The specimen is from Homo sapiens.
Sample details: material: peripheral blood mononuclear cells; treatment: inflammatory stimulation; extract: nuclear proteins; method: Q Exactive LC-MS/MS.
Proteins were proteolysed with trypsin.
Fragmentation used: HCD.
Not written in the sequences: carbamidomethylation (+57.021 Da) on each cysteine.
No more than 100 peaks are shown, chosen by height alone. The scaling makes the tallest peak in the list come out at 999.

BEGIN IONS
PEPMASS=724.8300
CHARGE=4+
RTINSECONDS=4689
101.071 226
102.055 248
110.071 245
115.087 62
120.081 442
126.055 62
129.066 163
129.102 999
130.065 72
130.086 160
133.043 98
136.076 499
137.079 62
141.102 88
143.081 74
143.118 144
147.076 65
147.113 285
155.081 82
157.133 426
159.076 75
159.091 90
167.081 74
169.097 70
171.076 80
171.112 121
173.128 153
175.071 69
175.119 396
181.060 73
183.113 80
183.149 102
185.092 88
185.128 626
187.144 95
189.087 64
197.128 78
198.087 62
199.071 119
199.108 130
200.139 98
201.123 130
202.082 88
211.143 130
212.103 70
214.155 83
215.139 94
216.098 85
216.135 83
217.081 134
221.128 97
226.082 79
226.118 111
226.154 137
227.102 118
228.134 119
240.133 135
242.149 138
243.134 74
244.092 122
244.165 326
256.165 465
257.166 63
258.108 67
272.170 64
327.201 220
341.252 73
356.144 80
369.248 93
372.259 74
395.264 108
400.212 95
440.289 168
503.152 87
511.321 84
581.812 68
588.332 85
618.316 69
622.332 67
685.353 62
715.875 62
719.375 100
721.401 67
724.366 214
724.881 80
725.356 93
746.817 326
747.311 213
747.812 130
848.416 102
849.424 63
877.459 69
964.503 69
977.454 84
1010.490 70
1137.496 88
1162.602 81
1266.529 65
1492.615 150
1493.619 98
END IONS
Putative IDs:
  LAALALASSEN[+0.9840]SSSTPEECEEMSEKPK	very likely
  LAALALASSENSSSTPEECEEMSEKPK selected as M+1	long shot
The 1 Da shift has two readings: isotope or deamidation.
Mods: deamidation on N11; Formula: C118H194N30O50S2; Monoisotopic mass: 2895.3002 Da; Explained intensity: 42%; Backbone bonds with an ion: 14 of 26; Protein match: Nucleolar protein 56 (NOP56, O00567); Taxon: Homo sapiens; Measured neutral mass: 2895.291 Da; Order taken from the database: L1-A2, L6-T15, P16-E17, S23-E24
Fragment annotation, taking the likeliest candidate: imm E 102.055, y1-H2O 129.102, y1-NH3 130.086, imm C(cam) 133.043, y1 147.113, a2 157.133, b2 185.128, y2-H2O 226.154, y4-H2O(2+) 242.149, y2 244.165, b3 256.165, b3 13C 257.166, int AALA 327.201, a4 341.252, int PEE 356.144, b4 369.248, y3 372.259, b5 440.289, y5 588.332, y6 719.375, y12(2+) 746.817, y7 848.416, y7 13C 849.424, y8 977.454, y9 1137.496, y10 1266.529, y12 1492.615, y12 13C 1493.619